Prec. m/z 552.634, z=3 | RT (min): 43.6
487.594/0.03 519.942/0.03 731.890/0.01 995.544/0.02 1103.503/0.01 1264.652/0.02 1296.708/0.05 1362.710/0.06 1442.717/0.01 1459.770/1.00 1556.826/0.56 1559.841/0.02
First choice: VPPVVRWLNEQRY
Probability: 90%
PTMs: none
Share of listed intensity explained: 90%
Bond coverage: 3 of 12
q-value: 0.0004
Residues the ladder does not order: V4-Y13
Interpreted peaks: 1362.710 y10, 1442.717 y11-17, 1459.770 y11, 1556.826 y12

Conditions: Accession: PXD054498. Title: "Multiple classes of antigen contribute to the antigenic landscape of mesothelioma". Taxonomy: Homo sapiens. No protease was used to prepare these peptides. What were the spectra measured on? Bruker Daltonics timsTOF series.